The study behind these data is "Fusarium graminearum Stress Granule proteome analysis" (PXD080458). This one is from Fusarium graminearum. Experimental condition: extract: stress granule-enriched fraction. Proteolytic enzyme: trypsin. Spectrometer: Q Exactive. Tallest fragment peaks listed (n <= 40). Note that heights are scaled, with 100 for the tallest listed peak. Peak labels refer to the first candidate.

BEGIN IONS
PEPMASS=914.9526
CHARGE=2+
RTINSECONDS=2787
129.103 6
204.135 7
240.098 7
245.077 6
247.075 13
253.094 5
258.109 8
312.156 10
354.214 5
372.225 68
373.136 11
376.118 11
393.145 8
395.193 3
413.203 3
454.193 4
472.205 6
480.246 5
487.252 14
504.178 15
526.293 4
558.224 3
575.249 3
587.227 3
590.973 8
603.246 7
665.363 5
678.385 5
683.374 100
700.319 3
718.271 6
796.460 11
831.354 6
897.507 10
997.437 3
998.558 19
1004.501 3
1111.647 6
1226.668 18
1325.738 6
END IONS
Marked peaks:
  204.135 y2
  372.225 y4
  487.252 y5
  683.374 y7
  796.460 y8
  897.507 y9
  998.558 y10
  1111.647 y11
  1226.668 y12
  1325.738 y13
  247.075 b2
  376.118 b3
  504.178 b4
  603.246 b5
  718.271 b6
  831.354 b7
  129.103 y1-H2O
  354.214 y4-H2O
  665.363 y7-H2O
  575.249 a5
  240.098 EQ-H2O internal
  245.077 DE internal
  258.109 EQ internal
  312.156 PVD internal
  373.136 DEQ internal
  472.205 DEQV internal
  480.246 PVDPA internal
Proposed sequence: MDEQVDLTTIPVDPAGK 99%
Chemical formula: C78H129N19O29S | Calculated mass: 1827.8924 Da | Precursor mass error: -1.0 ppm | Intensity explained: 87% | Bond coverage: 12 of 16 | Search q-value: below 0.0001 | Neutral mass: 1827.891 Da | Order not fixed by the main ion series: M1-D2, P11-V12, P14-A15, G16-K17